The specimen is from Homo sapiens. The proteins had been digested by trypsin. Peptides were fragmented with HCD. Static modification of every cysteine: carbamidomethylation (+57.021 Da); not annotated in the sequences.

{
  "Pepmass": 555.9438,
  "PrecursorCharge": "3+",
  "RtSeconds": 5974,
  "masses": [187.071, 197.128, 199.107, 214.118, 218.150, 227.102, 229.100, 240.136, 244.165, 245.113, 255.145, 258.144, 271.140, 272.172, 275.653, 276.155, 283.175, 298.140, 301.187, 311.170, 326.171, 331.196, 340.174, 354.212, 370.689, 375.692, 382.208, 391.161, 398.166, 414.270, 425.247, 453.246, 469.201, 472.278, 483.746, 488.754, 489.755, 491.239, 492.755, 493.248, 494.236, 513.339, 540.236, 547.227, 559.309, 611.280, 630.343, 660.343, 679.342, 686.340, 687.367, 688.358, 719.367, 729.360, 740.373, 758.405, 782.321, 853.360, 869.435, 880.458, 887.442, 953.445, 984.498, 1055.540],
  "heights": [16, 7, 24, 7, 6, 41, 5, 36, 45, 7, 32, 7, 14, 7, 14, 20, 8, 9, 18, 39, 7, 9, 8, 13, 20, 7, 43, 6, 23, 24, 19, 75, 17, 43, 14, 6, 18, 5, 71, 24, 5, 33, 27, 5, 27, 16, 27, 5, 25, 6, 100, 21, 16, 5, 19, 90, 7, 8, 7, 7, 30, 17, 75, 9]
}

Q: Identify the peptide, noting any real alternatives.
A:
* [Carbamyl]-GEPAAAAAPEAGASPVEK (secure)

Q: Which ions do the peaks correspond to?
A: PV internal (197.128), EP-CO internal (199.107), AAA internal (214.118), EP internal (227.102), PAA internal (240.136), y2-H2O (258.144), y2 (276.155), EPA internal (298.140), PAAA internal (311.170), PVE internal (326.171), PAAAA internal (382.208), b4 (398.166), PAAAAA internal (453.246), b5 (469.201), y4 (472.278), y10-H2O²⁺ (483.746), y10²⁺ (492.755), b6 (540.236), y5 (559.309), b7 (611.280), y6 (630.343), y7 (687.367), y8 (758.405), y9-H2O (869.435), y9 (887.442), y10 (984.498), y11 (1055.540)

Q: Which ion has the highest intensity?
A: For m/z 687.367, the assignment is y7: the last 7 residues (GASPVEK), charge 1+.

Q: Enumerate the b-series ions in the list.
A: b4, b5, b6 and b7.

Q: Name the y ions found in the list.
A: y2, y4, y5, y6, y7, y8, y9, y10 and y11.